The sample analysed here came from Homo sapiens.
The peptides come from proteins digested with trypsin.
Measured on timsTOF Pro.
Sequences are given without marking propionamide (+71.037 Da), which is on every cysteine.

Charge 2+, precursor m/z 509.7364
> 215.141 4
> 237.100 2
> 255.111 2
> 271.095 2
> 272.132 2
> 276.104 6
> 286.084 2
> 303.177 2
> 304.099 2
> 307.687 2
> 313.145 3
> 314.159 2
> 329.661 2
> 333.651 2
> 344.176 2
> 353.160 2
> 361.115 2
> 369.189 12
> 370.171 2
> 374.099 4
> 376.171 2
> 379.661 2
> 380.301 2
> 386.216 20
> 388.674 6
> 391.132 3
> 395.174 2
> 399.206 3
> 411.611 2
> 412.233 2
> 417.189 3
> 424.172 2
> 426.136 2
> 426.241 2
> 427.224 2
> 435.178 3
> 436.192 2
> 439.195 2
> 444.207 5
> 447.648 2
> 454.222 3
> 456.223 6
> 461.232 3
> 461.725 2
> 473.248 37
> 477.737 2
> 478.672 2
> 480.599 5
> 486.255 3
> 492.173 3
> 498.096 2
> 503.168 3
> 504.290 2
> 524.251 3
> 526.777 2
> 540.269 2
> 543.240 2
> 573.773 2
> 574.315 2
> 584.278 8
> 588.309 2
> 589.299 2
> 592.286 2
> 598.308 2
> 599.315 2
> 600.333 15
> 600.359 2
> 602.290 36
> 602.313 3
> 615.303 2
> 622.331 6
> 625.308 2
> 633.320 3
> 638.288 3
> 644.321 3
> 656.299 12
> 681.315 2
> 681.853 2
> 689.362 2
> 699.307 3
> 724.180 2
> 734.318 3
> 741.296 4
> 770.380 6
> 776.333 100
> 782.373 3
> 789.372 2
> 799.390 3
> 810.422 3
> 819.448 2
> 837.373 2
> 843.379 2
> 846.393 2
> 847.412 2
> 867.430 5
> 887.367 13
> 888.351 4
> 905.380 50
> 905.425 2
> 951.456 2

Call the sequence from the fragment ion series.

For precursor m/z 509.7364 and charge 2+: neutral mass 1017.458 Da.

With water plus a proton (19.018) as the starting point, the y ladder from the C-terminus reads:
y? 386.216: +367.198 = an unassigned stretch
y? 473.248: +87.032 = S
y? 602.290: +129.042 = E
y? 776.333: +174.043 = C(+71.04)
y? 905.380: +129.047 = E
MH+ exceeds the last y ion by 113.09, corresponding to L/I

Together the steps give LECES<367.198>, with each open stretch written as its mass. I and L are not distinguished.

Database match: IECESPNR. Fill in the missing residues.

PNR weighs 367.197, for the gap of 367.198.
The whole peptide comes to 1017.455 Da, against 1017.458 measured.

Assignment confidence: 99%
Peak labels: 776.333 y6 | 905.380 y7 | 473.248 y4 | 602.290 y5 | 386.216 y3 | 887.367 y7-H2O | 369.189 y3-NH3 | 584.278 y5-H2O | 456.223 y4-NH3 | 276.104 int. EC-CO | 388.674 y6^2 | 215.141 a2 | 888.351 y7-NH3 | 391.132 int. CES | 286.084 int. EC-H2O | 304.099 int. EC